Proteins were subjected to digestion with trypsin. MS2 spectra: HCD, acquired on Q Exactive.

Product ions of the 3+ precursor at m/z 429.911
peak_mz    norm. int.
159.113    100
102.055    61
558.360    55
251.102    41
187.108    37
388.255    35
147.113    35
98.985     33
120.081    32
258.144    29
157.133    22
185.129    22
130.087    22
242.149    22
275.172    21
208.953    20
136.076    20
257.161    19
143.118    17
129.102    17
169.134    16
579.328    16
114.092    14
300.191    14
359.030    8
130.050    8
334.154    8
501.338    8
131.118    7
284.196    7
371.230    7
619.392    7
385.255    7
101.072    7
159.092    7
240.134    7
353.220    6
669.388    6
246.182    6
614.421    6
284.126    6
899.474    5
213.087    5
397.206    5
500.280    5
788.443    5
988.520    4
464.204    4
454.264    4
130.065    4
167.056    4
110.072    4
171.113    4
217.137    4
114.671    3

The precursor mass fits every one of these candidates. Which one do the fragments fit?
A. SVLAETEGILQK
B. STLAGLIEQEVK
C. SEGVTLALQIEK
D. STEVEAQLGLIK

SVLAETEGILQK, option A.

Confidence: secure, 99%
Fragment annotation:
101.072 Q immonium
102.055 E immonium
129.102 y1-H2O+
130.087 y1-NH3+
143.118 int(GI-CO)
147.113 y1+
157.133 int(LA-CO)
159.113 a2+
171.113 int(GI)
185.129 int(LA)
187.108 b2+
242.149 int(LQ)
257.161 y2-H2O+
258.144 y2-NH3+
275.172 y2+
284.196 int(VLA)
300.191 b3+
353.220 b4-H2O+
371.230 b4+
388.255 y3+
501.338 y4+
558.360 y5+
669.388 y6-H2O+
788.443 y7+
899.474 y8-H2O+
988.520 y9+